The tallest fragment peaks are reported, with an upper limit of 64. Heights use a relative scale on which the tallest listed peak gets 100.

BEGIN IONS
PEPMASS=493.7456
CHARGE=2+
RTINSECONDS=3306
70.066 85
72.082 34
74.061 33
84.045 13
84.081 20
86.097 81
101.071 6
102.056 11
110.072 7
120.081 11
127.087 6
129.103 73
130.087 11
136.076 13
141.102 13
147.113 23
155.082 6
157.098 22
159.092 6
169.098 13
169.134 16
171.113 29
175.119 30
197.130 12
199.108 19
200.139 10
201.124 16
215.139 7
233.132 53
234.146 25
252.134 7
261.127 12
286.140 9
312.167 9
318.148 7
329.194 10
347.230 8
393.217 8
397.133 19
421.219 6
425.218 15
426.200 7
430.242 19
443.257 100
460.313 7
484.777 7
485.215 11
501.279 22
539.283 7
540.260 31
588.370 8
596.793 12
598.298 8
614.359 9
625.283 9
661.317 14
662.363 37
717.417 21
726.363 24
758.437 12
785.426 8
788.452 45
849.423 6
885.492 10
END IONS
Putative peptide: M(ox)LGALYM(ox)R, confident
Modifications: oxidation on M1 and oxidation on M7
Mass error: +4.2 ppm
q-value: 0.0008
From protein: Pre-mRNA-splicing factor 38A (PRPF38A, Q8NAV1)
Ions assigned:
175.119: y1
485.215: y3
598.298: y4
726.363: y6
261.127: b2
318.148: b3
421.219: y3-CH4SO
662.363: y6-CH4SO
197.130: b2-CH4SO
233.132: a2
86.097: imm(L/I)
136.076: imm(Y)

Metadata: organism=Homo sapiens. The sample was digested using trypsin. Acquisition details: instrument Q Exactive HF, fragmentation HCD.